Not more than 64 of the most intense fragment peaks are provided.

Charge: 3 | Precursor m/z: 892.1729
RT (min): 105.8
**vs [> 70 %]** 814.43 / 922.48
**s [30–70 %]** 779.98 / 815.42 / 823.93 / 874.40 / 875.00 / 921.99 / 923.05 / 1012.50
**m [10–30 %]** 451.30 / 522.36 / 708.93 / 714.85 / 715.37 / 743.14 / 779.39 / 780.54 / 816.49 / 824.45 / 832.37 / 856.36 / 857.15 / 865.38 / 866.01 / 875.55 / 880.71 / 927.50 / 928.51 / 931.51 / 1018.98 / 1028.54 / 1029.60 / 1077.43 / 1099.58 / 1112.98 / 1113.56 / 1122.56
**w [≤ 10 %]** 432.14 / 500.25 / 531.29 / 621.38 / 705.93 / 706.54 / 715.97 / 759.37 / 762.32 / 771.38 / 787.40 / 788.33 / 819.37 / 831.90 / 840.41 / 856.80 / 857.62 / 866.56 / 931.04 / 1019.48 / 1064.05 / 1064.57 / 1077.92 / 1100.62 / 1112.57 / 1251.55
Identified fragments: 432.14 y4; 531.29 y5; 814.43 y8; 927.50 y9; 1028.54 y10; 1099.58 y11; 787.40 b5; 1112.57 b8; 714.85 b11 2+; 823.93 b13 2+; 875.00 b14 2+; 931.51 b15 2+; 705.93 b11-H2O 2+; 921.99 b15-H2O 2+; 815.42 y8 iso1; 1029.60 y10 iso1
Proposed peptides:
- [TMTpro]-AVAQIVLLDNSFATLPSVVAEGR (90%)
Molecular formula: C114[13C]7H201N29[15N]2O36; Explained intensity: 35%; Bonds covered: 9 of 22; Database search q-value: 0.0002; From protein: Cation-transporting ATPase, E1-E2 family (KY5_6268c, A0A291QIE6); Taxon: Streptomyces formicae

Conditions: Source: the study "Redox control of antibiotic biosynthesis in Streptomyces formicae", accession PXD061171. The sample comes from Streptomyces formicae. Sample conditions: material: whole-cell biomass; medium: SFM agar; time: 5 days growth. The proteins underwent trypsin digestion. How were the spectra acquired? On Orbitrap Eclipse, using CID. The fragment scans are low resolution (about ±0.5 m/z).